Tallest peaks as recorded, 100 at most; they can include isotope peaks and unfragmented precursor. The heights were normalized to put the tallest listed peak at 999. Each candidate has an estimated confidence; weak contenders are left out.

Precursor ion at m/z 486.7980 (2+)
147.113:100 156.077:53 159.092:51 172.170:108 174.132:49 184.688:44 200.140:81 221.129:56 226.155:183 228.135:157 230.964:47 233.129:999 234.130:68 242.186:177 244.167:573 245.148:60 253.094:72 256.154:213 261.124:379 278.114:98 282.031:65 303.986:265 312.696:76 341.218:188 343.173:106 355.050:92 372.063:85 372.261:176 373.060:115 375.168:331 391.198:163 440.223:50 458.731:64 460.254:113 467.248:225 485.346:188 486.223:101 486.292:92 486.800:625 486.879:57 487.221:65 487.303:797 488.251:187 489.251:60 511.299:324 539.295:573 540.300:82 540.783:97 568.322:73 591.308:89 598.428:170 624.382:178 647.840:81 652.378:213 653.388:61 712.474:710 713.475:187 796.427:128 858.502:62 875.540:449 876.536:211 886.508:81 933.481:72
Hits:
1. PYNILKPK [0.99]
Mods: none
Formula: C47H77N11O11
Calculated monoisotopic mass: 971.5804 Da
Error: +1.1 ppm
Intensity explained: 52%
Bonds covered: 6 of 7
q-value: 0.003
Measured neutral mass: 971.581 Da
Order not fixed by the main ion series: none
Fragment ions: {"147.11": "y1", "244.17": "y2", "372.26": "y3", "598.43": "y5", "712.47": "y6", "875.54": "y7", "261.12": "b2", "375.17": "b3", "226.16": "y2-H2O", "233.13": "a2", "486.80": "parent++", "200.14": "internal-NI-CO", "228.14": "internal-NI", "242.19": "internal-LK", "278.11": "internal-YN", "341.22": "internal-NIL", "391.20": "internal-YNI", "234.13": "a2 13C", "713.48": "y6 13C", "876.54": "y7 13C"}

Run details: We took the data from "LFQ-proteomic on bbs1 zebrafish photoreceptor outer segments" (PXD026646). The biological material was derived from Danio rerio. Recorded for this sample: material: photoreceptor outer segments (retina); genotype: bbs1 knockout; time: adult, 5 months; extract: sucrose gradient enriched outer segments. Proteins were digested with trypsin. MS instrument: Q Exactive HF | fragmentation: HCD.